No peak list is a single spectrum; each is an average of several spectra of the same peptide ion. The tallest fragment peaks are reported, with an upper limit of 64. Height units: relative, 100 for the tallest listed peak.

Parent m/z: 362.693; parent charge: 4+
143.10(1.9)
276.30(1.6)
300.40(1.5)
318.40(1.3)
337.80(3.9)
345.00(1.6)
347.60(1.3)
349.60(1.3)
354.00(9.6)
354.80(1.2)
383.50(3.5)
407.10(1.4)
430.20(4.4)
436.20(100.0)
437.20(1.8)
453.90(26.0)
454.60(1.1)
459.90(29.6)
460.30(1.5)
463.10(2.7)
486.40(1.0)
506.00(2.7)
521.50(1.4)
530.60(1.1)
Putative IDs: {"AASAHHRPGSSLTR": 0.99}
Elemental formula: C59H98N24O19
Calculated monoisotopic mass: 1446.7440 Da
Explained intensity: 73%
Organism: Gallus gallus
Order not shown by the fragments: S3-A4, H6-S11, L12-R14
Annotated peaks:
- 337.80: y9 3+
- 354.00: b11 3+
- 383.50: y10 3+
- 436.20: y12 3+
- 459.90: y13 3+
- 506.00: y9 2+

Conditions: Derived from Gallus gallus. Peptide fragmentation: CID. The fragment scans are low resolution (about ±0.5 m/z).